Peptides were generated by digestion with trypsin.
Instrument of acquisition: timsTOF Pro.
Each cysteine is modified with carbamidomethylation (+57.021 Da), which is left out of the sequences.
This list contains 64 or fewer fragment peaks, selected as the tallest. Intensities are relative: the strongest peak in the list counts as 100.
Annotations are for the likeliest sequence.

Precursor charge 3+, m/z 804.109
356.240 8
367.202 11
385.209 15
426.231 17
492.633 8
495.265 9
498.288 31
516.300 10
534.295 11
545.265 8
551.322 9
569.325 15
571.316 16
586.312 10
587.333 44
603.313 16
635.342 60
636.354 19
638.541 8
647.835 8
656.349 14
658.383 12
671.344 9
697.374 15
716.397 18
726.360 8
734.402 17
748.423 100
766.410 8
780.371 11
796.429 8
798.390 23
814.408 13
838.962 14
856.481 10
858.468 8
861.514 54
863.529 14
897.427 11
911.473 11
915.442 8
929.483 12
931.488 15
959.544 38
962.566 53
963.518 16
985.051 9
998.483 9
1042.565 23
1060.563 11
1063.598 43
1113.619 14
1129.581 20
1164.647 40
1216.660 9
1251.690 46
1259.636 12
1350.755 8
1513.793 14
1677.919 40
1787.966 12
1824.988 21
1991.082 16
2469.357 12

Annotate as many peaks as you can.
y5+ (635.342), y6+ (748.423), y7+ (861.514), y8+ (962.566), y9+ (1063.598), y10+ (1164.647), y11+ (1251.690), y12+ (1350.755), y16++ (838.962), b5+ (516.300), b6+ (587.333), b7+ (734.402), b11+ (1060.563), y19-NH3+ (1991.082), b4-H2O+ (385.209), b5-H2O+ (498.288), b6-H2O+ (569.325), b7-H2O+ (716.397), b11-H2O+ (1042.565), int. PASAV (426.231)

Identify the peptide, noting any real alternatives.
* SLTTIAFPASAVSTTTILPSYIR | 0.99

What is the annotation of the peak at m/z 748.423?
That's y6+ at m/z 748.423, in other words the last 6 residues (LPSYIR), charge 1+.

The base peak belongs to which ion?
The ion observed at m/z 748.423 is y6+. It represents the last 6 residues (LPSYIR), charge 1+.

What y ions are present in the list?
y5, y6, y7, y8, y9, y10, y11, y12 and y16.

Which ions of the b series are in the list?
b5, b6, b7 and b11.